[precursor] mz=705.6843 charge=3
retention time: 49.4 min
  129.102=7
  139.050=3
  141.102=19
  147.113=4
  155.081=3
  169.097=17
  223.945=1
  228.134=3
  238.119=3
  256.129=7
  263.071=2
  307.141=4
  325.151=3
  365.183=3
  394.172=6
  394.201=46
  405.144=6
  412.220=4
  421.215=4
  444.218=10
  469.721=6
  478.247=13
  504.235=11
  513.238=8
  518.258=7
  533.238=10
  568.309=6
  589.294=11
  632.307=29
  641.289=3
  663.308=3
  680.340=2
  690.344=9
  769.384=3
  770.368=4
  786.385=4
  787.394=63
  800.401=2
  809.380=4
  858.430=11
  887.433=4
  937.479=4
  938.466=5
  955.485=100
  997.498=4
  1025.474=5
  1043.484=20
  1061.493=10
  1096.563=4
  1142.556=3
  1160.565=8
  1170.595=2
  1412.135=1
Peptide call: VKDM[+15.9949]AAPGTSSVPAPTAGNAEK (very strong)
Chemical formula: C88H147N25O33S; Calculated monoisotopic mass: 2114.0314 Da; Share of listed intensity explained: 84%; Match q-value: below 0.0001; Source protein: Probable ATP-dependent RNA helicase DDX46 (DDX46, Q7L014); Residues: 827-848; Protein's organism: Homo sapiens; Precursor neutral mass: 2114.031 Da; Stretches of unproven order: V1-A6, G18-E21
Labelled peaks:
| m/z | ion |
|---|---|
| 129.10 | y1-H2O |
| 141.10 | AP-CO internal |
| 147.11 | y1 |
| 155.08 | PG internal |
| 169.10 | AP internal |
| 238.12 | PGT-H2O internal |
| 256.13 | PGT internal |
| 263.07 | DM[+15.9949] internal |
| 365.18 | b7(2+) |
| 394.20 | y8(2+) |
| 405.14 | DM[+15.9949]AA internal |
| 444.22 | b9(2+) |
| 478.25 | y10(2+) |
| 518.26 | y5 |
| 568.31 | b6-CH4SO |
| 589.29 | y6 |
| 632.31 | b6 |
| 690.34 | y7 |
| 769.38 | y8-H2O |
| 770.37 | y8-NH3 |
| 786.39 | b8 |
| 787.39 | y8 |
| 858.43 | y9 |
| 887.43 | b9 |
| 937.48 | y10-H2O |
| 938.47 | y10-NH3 |
| 955.49 | y10 |
| 997.50 | b11-CH4SO |
| 1043.48 | b11-H2O |
| 1061.49 | b11 |
| 1096.56 | b12-CH4SO |
| 1142.56 | b12-H2O |
| 1160.57 | b12 |

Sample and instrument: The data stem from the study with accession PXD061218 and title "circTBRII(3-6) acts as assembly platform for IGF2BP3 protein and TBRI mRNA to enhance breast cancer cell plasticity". Source species: Homo sapiens. Experimental condition: strain: MDA-MB-231; material: cell lysate; extract: RNA pull-down with biotinylated antisense probe, on-bead tryptic digest. Enzymatic digestion was performed using trypsin. Setup: Orbitrap Exploris 480, HCD.